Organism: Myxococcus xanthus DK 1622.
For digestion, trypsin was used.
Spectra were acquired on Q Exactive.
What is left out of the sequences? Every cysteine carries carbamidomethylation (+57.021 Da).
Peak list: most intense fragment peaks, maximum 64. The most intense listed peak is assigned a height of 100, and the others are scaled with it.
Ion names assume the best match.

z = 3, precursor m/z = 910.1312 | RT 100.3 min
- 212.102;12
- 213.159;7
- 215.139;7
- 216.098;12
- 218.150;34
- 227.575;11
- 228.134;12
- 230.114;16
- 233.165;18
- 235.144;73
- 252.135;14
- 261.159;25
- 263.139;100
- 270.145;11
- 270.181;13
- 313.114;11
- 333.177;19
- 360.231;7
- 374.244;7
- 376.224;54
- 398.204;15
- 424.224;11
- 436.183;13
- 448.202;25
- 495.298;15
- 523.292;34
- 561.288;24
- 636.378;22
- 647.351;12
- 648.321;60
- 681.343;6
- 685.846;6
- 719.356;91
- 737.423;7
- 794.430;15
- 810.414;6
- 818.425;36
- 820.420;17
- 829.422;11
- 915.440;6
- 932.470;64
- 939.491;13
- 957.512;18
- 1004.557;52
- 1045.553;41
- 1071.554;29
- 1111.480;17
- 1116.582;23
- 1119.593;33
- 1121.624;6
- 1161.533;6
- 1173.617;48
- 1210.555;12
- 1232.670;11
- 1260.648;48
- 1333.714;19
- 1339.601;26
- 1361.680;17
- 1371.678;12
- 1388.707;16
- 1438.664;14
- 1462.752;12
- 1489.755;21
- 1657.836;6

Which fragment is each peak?
263.14 [b2]; 719.36 [y7]; 235.14 [a2]; 932.47 [y9]; 648.32 [y6]; 376.22 [b3]; 1173.62 [y12]; 1260.65 [y13]; 1045.55 [y10]; 818.43 [y8]; 218.15 [y2]; 523.29 [b4]; 1071.55 [b9]; 261.16 [int LF]; 448.20 [y4]; 561.29 [y5]; 1116.58 [y11]; 636.38 [b5]; 1489.76 [y15]; 333.18 [y3]; 957.51 [b8]; 233.17 [int LF-CO]; 820.42 [y17-H2O++]; 230.11 [int TQ]; 1388.71 [y14]; 495.30 [a4]; 398.20 [int PATQ]; 252.14 [int PAT-H2O]; 436.18 [int TGYN]; 939.49 [b8-H2O]; 216.10 [int QS]; 1371.68 [y14-NH3]; 228.13 [int LN]; 212.10 [int NP]; 270.15 [int PAT]; 829.42 [y17++]; 213.16 [int VL]; 374.24 [int LFL]; 360.23 [int VLF]; 737.42 [b6]; 215.14 [int LT]; 915.44 [y9-NH3]; 685.85 [y14-H2O++]; 1657.84 [y17]

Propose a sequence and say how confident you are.
YVLFLTGYNPATQSGALNVASLDDAK
Conf.: 99%

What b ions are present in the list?
b2, b3, b4, b5, b6, b8 and b9.

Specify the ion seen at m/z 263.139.
m/z 263.139 is b2: the first 2 residues (YV), charge 1+.

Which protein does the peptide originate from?
Adventurous gliding motility protein AglU (aglU, Q1D806), residues 136 to 161.

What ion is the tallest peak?
The ion at m/z 263.139 is b2, corresponding to the first 2 residues (YV), charge 1+.